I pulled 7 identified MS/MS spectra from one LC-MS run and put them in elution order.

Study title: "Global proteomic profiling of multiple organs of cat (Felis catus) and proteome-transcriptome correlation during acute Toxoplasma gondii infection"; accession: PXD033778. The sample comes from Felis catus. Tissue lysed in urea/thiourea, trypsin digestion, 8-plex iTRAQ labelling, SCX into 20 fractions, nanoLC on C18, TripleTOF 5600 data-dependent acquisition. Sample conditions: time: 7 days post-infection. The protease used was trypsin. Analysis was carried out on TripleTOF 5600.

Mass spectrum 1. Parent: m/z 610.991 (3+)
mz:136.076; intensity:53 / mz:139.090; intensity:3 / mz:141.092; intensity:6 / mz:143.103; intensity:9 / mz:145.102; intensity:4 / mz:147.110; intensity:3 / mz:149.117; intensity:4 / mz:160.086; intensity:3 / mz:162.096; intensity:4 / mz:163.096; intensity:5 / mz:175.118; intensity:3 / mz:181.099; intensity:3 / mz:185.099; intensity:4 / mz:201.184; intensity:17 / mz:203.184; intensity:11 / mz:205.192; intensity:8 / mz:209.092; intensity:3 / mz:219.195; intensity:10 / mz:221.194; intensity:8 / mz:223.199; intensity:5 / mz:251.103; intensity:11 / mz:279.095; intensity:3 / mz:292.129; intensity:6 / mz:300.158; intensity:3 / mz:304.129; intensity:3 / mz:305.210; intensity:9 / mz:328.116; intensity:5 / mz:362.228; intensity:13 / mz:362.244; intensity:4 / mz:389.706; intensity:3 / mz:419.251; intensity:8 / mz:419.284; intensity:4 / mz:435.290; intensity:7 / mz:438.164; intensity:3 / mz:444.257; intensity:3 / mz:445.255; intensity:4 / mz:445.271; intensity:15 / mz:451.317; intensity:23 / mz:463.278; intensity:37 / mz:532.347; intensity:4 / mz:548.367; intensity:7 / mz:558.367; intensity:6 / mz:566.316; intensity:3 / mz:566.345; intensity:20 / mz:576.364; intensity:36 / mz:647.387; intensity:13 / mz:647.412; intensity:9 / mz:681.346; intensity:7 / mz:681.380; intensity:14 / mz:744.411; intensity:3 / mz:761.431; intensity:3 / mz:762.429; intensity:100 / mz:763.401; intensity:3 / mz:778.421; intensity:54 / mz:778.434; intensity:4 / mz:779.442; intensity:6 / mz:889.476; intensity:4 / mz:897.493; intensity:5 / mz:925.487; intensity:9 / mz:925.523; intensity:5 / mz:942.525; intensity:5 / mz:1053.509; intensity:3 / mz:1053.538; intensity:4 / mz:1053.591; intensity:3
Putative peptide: (itraq8)-GTIADYQPDDK(itraq8) [near certain]
What each peak is: 451.317 = y1 | 566.345 = y2 | 681.380 = y3 | 778.421 = y4 | 362.228 = b1 | 463.278 = b2 | 576.364 = b3 | 647.412 = b4 | 762.429 = b5 | 925.487 = b6 | 1053.538 = b7 | 445.271 = b2-H2O | 744.411 = b5-H2O | 435.290 = a2 | 548.367 = a3 | 897.493 = a6 | 251.103 = int DY-CO | 279.095 = int DY | 292.129 = int YQ | 328.116 = int PDD | 136.076 = imm(Y) | 305.210 = intact tag

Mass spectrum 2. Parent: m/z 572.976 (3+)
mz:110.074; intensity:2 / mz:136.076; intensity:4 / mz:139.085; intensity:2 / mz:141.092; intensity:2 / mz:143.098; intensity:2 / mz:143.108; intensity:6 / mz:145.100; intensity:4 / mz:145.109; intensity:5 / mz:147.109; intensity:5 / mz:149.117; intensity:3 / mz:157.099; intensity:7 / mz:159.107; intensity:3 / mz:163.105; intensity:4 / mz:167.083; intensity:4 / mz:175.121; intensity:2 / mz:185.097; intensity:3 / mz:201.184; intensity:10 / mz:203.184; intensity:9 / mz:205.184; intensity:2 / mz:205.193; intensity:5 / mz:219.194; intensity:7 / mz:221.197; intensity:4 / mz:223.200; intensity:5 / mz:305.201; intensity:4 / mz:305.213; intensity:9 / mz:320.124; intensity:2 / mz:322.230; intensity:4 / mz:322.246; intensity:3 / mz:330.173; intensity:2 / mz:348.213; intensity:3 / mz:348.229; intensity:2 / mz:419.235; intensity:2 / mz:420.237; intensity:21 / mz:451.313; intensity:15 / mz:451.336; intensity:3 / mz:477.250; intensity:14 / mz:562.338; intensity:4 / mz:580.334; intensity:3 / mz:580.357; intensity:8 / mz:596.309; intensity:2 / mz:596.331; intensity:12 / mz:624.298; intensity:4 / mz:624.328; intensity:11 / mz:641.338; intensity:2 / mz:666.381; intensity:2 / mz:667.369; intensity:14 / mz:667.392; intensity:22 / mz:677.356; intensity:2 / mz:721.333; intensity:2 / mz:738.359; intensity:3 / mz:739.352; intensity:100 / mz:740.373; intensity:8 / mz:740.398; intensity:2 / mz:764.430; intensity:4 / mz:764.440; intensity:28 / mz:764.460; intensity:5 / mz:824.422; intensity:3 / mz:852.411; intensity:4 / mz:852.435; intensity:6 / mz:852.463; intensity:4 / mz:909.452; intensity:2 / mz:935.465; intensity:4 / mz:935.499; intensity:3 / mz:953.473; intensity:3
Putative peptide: (itraq8)-DGFDITPSEK(itraq8) [near certain]
What each peak is: 451.313 = y1 | 580.357 = y2 | 667.392 = y3 | 764.440 = y4 | 420.237 = b1 | 624.328 = b3 | 739.352 = b4 | 852.435 = b5 | 953.473 = b6 | 935.465 = b6-H2O | 596.331 = a3 | 320.124 = int GFD | 305.213 = intact tag

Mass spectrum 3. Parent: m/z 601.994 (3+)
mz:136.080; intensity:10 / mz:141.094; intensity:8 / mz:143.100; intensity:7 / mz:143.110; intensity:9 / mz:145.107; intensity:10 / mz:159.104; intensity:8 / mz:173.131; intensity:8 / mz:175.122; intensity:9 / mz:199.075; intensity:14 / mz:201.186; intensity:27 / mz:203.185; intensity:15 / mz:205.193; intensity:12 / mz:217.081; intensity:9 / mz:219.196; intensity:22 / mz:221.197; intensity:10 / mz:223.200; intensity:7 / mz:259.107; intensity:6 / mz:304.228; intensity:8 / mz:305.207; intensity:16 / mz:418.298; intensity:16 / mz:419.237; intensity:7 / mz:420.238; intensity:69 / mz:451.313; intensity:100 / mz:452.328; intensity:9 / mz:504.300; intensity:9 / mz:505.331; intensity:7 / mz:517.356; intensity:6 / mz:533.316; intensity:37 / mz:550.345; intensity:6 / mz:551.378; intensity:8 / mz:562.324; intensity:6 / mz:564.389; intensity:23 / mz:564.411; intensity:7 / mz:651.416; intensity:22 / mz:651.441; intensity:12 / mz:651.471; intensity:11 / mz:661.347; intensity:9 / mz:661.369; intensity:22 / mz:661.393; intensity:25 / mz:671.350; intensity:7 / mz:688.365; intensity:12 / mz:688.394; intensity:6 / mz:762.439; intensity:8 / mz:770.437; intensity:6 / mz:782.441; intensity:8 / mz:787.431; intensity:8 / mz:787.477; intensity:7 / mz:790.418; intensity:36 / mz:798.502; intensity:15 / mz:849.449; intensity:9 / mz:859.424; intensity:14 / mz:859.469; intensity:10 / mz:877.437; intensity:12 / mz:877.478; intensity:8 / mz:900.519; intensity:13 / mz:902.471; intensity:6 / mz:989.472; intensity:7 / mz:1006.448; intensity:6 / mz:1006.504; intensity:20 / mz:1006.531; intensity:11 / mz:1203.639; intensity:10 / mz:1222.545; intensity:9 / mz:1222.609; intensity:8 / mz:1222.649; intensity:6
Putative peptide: (itraq8)-DLQESEFSIK(itraq8) [near certain]
What each peak is: 451.313 = y1 | 564.411 = y2 | 651.441 = y3 | 798.502 = y4 | 420.238 = b1 | 533.316 = b2 | 661.393 = b3 | 790.418 = b4 | 1006.504 = b6 | 989.472 = b6-NH3 | 1222.609 = b8-H2O | 505.331 = a2

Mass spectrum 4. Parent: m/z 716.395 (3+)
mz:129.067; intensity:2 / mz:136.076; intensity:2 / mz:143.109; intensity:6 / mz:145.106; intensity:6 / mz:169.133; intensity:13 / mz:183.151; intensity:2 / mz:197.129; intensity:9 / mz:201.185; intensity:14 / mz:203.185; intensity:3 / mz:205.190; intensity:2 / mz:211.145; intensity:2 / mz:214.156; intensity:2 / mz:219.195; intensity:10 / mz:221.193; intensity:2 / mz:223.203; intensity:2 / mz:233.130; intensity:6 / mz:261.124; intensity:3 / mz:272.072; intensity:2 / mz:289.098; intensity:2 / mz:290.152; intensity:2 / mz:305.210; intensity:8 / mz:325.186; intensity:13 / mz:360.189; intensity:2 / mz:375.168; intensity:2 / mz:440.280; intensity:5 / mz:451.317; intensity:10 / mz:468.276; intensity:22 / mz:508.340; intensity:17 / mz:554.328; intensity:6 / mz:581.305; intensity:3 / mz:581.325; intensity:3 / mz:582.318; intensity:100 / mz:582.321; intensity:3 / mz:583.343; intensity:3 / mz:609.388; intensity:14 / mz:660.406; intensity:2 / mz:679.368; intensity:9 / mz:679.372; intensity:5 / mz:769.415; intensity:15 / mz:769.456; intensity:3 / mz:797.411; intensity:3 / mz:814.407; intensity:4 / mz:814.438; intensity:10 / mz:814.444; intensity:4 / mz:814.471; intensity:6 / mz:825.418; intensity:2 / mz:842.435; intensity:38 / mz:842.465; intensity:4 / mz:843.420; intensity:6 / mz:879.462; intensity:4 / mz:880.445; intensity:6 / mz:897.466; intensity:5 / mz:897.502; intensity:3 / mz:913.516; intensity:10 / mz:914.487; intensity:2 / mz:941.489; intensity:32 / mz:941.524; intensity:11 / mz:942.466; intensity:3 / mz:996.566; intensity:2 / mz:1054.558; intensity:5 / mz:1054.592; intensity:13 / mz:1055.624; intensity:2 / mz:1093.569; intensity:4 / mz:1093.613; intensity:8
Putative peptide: (itraq8)-YNPYVLPVQC(cam)TGK(itraq8) [near certain]
What each peak is: 451.317 = y1 | 508.340 = y2 | 609.388 = y3 | 769.415 = y4 | 897.466 = y5 | 1093.613 = y7 | 468.276 = b1 | 582.318 = b2 | 679.372 = b3 | 842.435 = b4 | 941.489 = b5 | 1054.592 = b6 | 879.462 = y5-H2O | 880.445 = y5-NH3 | 825.418 = b4-NH3 | 440.280 = a1 | 554.328 = a2 | 814.438 = a4 | 169.133 = int PV-CO | 183.151 = int LP-CO | 197.129 = int PV | 211.145 = int LP | 233.130 = int PY-CO | 261.124 = int PY | 289.098 = int QC(cam) | 325.186 = int PVQ | 360.189 = int PYV | 375.168 = int NPY | 136.076 = imm(Y) | 305.210 = intact tag

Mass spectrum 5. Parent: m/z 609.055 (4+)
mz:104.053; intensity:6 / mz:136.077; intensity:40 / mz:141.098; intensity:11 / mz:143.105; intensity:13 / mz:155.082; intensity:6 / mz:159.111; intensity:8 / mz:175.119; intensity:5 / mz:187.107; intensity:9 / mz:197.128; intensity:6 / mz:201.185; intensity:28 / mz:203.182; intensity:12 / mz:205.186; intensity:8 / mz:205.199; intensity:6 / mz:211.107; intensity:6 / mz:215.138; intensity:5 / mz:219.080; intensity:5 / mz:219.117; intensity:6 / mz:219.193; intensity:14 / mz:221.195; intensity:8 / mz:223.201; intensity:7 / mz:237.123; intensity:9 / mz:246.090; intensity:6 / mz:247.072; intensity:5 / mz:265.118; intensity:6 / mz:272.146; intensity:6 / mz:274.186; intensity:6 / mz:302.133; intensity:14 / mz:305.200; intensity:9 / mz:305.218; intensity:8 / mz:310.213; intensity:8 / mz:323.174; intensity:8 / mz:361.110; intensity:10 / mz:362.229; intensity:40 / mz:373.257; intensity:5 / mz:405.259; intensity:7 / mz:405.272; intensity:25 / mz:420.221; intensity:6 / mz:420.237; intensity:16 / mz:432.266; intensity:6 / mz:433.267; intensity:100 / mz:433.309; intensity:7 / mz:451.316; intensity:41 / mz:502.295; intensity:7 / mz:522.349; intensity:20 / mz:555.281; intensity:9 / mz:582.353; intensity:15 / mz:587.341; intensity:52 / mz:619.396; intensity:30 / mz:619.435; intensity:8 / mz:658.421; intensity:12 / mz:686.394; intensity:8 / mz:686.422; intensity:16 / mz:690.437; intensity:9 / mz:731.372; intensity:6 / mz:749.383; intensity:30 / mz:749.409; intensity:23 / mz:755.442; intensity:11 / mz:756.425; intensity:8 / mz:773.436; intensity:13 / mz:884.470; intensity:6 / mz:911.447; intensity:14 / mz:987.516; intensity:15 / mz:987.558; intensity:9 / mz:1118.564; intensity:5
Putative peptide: (itraq8)-EMFAQDHPEVNSLEEVVR [very likely]
What each peak is: 175.119 = y1 | 274.186 = y2 | 373.257 = y3 | 502.295 = y4 | 911.447 = b5 | 104.053 = imm(M)

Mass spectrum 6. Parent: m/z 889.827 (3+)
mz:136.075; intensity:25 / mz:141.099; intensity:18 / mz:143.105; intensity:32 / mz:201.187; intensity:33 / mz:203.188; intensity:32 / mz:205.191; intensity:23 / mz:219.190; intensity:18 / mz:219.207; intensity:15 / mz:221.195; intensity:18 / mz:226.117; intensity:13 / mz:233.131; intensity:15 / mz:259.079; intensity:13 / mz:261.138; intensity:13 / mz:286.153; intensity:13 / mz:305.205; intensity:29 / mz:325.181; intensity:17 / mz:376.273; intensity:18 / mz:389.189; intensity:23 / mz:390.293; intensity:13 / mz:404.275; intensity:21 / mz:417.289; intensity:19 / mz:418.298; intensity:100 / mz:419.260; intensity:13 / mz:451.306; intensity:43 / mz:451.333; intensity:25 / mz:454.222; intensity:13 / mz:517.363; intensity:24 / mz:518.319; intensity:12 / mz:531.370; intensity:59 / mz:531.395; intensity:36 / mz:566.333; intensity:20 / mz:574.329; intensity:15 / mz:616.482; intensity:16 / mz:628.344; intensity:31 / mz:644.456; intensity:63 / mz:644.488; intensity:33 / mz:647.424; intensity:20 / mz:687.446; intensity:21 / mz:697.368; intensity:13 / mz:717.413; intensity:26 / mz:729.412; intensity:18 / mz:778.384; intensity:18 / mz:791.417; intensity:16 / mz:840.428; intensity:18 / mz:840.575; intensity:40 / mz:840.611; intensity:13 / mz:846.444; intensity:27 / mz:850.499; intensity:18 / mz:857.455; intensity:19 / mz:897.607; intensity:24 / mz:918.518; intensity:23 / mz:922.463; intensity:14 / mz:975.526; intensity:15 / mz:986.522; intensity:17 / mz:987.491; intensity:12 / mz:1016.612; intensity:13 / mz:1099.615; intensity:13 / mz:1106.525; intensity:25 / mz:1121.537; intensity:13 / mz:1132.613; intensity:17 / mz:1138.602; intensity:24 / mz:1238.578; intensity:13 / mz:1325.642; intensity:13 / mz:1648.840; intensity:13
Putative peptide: (itraq8)-LILPVGPAGGNQM(ox)LEQYDK(itraq8) [very likely]
What each peak is: 729.412 = y3 | 857.455 = y4 | 986.522 = y5 | 1099.615 = y6 | 418.298 = b1 | 644.456 = b3 | 840.575 = b5 | 897.607 = b6 | 840.428 = y4-NH3 | 616.482 = a3 | 226.117 = int GPA | 136.075 = imm(Y)

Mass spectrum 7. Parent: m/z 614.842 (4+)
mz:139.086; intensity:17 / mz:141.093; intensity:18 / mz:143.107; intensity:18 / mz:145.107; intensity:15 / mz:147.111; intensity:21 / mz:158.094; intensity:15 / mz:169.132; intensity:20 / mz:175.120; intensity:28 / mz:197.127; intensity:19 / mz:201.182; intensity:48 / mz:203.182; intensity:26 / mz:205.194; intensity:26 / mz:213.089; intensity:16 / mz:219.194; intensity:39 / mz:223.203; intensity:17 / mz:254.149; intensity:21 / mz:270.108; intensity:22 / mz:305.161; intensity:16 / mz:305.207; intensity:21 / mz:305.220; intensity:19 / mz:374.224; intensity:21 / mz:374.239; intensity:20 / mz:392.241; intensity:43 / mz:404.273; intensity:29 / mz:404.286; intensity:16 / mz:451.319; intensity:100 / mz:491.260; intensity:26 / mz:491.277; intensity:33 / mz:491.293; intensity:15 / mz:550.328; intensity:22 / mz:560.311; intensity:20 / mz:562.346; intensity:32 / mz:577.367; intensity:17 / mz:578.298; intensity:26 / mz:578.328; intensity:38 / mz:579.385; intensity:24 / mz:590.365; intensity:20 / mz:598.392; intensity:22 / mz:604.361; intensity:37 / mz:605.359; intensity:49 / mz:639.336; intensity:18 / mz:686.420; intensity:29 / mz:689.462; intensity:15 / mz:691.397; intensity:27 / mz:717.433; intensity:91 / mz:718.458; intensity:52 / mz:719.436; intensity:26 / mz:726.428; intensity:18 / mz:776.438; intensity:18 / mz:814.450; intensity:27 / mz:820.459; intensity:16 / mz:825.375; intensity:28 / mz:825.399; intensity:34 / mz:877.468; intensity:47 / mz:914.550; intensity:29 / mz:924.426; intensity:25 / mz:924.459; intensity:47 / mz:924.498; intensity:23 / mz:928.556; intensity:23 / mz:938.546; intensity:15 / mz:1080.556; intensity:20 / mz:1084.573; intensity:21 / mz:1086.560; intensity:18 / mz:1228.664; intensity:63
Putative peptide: (itraq8)-SWIEGLTGLSIGPDFQK(itraq8) [very likely]
What each peak is: 451.319 = y1 | 579.385 = y2 | 392.241 = b1 | 578.328 = b2 | 691.397 = b3 | 820.459 = b4 | 877.468 = b5 | 562.346 = y2-NH3 | 560.311 = b2-H2O | 550.328 = a2 | 270.108 = int GPD